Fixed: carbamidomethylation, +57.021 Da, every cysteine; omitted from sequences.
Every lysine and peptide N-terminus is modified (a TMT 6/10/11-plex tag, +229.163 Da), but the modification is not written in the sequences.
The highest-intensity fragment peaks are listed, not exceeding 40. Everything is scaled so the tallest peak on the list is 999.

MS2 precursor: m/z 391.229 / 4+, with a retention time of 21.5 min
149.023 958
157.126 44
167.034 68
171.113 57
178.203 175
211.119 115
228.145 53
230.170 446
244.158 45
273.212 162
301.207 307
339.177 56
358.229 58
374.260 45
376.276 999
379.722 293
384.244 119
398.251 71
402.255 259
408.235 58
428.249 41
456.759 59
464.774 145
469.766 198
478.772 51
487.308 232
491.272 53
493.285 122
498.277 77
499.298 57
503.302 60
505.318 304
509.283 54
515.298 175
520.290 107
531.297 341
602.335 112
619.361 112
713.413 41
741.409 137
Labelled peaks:
- 376.276: y1 +K
- 505.318: y2 +E
- 301.207: b1 +A
- 402.255: b2 +T
- 531.297: b3 +E
- 602.335: b4 +A
- 379.722: b5^2 +R
- 428.249: b6^2 +P
- 478.772: b7^2 +T
- 487.308: y2-18
- 244.158: y2-18^2
- 384.244: b2-18
- 741.409: b5-17
- 469.766: b7-18^2
- 520.290: b8-18^2
- 273.212: a1
- 374.260: a2
- 503.302: a3
- 228.145: internal-AR
- 230.170: cleaved tag
Best match: ATEARPTTEK - 99%
Monoisotopic mass: 1560.8877 Da; Intensity explained: 63%; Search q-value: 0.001; Source protein: Sarcosine dehydrogenase, mitochondrial (Sardh, Q99LB7); Position in protein: 29-38; Organism: Mus musculus; Precursor neutral mass: 1560.887 Da; Specificity: one end was not made by the enzyme

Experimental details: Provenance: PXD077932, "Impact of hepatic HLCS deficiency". The analysed material came from Mus musculus. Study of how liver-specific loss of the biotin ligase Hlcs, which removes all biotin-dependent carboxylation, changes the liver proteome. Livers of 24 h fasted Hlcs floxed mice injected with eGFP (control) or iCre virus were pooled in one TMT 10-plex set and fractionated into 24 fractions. The proteins had been digested by trypsin. Tandem mass spectra were obtained on Orbitrap Fusion Lumos by means of HCD fragmentation.